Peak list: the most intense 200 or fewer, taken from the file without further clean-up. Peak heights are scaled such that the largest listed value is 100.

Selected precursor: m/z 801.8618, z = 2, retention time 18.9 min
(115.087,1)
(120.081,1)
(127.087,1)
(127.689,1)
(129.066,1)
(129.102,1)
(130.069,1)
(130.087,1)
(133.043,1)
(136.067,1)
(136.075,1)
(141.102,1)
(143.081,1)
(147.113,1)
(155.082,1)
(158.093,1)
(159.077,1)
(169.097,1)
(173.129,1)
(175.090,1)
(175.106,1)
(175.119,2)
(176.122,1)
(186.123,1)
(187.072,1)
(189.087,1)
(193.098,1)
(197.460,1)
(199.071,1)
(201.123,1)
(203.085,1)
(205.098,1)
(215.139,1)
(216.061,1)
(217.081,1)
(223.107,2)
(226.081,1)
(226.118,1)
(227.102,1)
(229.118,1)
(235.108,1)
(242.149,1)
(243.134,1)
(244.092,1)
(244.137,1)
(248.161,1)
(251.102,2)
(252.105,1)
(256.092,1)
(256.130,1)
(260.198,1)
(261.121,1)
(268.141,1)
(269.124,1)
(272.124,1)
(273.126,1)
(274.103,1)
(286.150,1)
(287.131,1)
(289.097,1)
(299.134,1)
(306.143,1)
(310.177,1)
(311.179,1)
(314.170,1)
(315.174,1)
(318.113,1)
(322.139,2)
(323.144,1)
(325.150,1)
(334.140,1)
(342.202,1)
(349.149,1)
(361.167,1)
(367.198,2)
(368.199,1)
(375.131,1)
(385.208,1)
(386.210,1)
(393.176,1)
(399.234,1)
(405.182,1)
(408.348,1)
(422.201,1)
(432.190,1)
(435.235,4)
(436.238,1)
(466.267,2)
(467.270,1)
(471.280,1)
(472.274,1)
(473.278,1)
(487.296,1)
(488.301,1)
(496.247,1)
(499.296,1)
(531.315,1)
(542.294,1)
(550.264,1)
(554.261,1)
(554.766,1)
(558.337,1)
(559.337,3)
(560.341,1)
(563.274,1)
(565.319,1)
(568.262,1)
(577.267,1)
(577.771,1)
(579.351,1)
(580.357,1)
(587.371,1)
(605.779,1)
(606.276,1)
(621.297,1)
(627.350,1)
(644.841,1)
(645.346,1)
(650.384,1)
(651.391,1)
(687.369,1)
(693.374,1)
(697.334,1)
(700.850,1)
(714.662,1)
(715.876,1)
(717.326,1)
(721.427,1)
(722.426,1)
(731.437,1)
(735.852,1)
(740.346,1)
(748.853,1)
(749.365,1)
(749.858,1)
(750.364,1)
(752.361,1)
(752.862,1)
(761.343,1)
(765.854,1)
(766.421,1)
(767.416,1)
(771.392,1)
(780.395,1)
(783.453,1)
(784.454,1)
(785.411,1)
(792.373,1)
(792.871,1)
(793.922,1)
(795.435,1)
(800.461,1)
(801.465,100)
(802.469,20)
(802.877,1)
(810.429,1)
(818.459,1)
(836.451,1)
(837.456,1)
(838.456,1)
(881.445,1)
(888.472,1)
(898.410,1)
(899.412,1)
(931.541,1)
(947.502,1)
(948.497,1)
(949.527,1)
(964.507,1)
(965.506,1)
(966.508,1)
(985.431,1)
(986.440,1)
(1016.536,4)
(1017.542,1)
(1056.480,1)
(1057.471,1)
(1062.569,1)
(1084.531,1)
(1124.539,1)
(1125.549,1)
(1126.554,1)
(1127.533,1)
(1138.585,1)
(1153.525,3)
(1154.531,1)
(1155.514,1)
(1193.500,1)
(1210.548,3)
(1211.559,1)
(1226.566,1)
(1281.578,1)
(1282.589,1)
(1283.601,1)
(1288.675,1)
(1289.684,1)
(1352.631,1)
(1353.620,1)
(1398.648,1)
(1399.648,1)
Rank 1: SYAAGPASNYADPYR
Posterior probability: 0.99
Could also be: none close
Elemental formula: C71H99N19O24
Precursor error: -1.2 ppm
Matched intensity: 16%
Bond coverage: 11 of 14
Source protein: Catenin delta-2 (CTNND2, Q9UQB3)
Location: 490-504
Species: Homo sapiens
Peak annotations:
136.075	immonium Y
158.093	y1-NH3
175.119	y1
176.122	y1 iso1
223.107	a2
226.118	AGP internal
251.102	b2
252.105	b2 iso1
256.130	PAS internal
306.143	YAA internal
322.139	b3
323.144	b3 iso1
349.149	NYA internal
393.176	b4
432.190	b5-H2O
435.235	y3
436.238	y3 iso1
550.264	y4
568.262	y10-H2O^2
577.267	y10^2
577.771	y10^2 iso1
605.779	y11^2
606.276	y11^2 iso1
621.297	y5
898.410	y7
899.412	y7 iso1
985.431	y8
986.440	y8 iso1
1056.480	y9
1153.525	y10
1154.531	y10 iso1
1210.548	y11
1211.559	y11 iso1
1281.578	y12
1282.589	y12 iso1
1283.601	y12 iso2
1352.631	y13
Probable second peptide in the scan: MADGTC(cam)QDAAIVGYK (2+, m/z 800.36): y1 147.113, b2 203.085, y2 310.177, b3 318.113, y3 367.198, b4 375.131, y4 466.267, y5 579.351, y6 650.384, y7 721.427, y8 836.451, y9 964.507, y10 1124.539

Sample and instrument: Species sampled: Homo sapiens. Recorded for this sample: run type: fraction series; strain: Hep3B; material: cells; health: hepatocellular carcinoma; method: Q Exactive, data-dependent LC-MS/MS; fraction: fraction 21. Fragmentation mode: HCD.